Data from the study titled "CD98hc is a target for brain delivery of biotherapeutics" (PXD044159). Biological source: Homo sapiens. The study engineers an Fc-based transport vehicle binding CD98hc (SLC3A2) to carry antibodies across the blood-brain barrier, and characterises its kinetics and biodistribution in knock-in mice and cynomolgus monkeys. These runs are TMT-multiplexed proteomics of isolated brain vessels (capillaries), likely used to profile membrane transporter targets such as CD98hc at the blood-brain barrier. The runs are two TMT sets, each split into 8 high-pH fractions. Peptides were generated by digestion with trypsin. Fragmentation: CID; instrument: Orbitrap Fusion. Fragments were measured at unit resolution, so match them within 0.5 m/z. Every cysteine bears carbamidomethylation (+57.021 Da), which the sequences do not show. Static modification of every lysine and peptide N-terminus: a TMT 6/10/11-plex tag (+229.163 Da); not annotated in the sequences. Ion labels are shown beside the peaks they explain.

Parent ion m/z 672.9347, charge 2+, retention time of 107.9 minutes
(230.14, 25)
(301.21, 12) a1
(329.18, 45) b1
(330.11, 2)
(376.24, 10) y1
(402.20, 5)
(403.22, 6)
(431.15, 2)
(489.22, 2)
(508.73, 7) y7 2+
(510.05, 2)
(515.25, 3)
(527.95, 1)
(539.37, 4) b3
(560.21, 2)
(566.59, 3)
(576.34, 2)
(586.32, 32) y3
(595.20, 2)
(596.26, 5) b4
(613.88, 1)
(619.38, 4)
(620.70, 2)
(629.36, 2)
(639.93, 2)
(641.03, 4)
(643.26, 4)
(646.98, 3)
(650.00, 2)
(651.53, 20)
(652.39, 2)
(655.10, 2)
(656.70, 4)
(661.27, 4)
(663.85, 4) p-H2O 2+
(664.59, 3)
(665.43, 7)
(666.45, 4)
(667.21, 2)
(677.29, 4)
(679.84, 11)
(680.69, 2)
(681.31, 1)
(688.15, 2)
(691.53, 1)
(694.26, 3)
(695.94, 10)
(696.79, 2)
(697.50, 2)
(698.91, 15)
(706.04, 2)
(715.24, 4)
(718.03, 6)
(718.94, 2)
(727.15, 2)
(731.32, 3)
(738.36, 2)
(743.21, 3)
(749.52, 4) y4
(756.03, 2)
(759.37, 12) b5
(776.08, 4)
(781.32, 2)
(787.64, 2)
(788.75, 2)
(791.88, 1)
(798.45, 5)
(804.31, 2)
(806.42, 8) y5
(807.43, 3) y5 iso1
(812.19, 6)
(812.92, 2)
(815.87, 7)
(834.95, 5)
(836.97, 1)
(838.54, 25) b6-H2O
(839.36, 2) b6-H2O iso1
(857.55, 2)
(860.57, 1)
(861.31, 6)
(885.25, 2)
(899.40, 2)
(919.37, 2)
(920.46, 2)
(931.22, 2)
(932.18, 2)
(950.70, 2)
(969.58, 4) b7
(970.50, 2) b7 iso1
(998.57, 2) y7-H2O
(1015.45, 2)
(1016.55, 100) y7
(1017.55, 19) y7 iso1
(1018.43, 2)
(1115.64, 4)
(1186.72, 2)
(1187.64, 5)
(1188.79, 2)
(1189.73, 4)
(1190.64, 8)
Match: VPLGYPIK
Posterior probability: 99%
Formula: C60[13C]8H111N11[15N]2O14; Precursor mass error: -2.5 ppm; Matched intensity: 50%; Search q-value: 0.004; Taxon: Homo sapiens; Residues whose order the peaks leave open: P2-L3, P6-I7